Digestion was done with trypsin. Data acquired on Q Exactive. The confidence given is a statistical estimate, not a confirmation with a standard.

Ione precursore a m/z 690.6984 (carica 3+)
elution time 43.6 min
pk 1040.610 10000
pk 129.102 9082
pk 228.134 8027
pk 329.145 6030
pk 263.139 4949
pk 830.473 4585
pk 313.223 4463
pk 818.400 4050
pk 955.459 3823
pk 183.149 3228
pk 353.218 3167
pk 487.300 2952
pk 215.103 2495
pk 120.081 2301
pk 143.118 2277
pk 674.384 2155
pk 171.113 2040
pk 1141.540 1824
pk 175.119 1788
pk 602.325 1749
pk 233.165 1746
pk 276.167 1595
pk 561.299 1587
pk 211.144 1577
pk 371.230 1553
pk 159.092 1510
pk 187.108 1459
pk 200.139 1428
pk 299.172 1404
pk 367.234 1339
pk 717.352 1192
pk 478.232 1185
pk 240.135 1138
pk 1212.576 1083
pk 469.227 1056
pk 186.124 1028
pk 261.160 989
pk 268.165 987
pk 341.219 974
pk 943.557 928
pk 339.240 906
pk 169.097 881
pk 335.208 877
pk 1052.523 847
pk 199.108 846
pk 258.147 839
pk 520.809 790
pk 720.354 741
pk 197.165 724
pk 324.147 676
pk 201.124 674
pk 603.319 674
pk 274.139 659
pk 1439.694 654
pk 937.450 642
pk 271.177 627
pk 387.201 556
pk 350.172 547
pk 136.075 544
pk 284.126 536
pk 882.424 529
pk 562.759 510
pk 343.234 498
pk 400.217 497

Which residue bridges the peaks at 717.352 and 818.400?
Observed difference: 101.048. Matching residue: threonine (T). Residue mass: 101.048.

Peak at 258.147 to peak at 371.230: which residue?
The gap amounts to 113.083; the matching residue is leucine or isoleucine (L/I) at residue mass 113.084.

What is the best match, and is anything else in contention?
[+42.0106]-SKLFIGGLAWHTDDQALR
Estimated probability: 0.98

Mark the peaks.
mz,ion
120.081,immonium F
159.092,immonium W
175.119,y(1)
228.134,internal IGG
240.135,b(2)-H2O
258.147,b(2)
271.177,y(2)-NH3
299.172,internal GGLA
341.219,internal IGGL
343.234,a(3)
350.172,y(6)-H2O 2+
353.218,b(3)-H2O
371.230,b(3)
469.227,y(8)-H2O 2+
478.232,y(8) 2+
487.300,y(4)
562.759,y(9)-NH3 2+
602.325,y(5)
717.352,y(6)
720.354,y(13) 2+
818.400,y(7)
937.450,y(8)-H2O
955.459,y(8)
1141.540,y(9)
1212.576,y(10)
1439.694,y(13)

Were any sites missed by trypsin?
Uncut after K2; total 1.

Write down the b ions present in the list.
b2 and b3.

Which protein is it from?
RRM domain-containing protein (AA0117_g6908, A0A4Q4NDN9, Alternaria alternata), residues 2 to 19.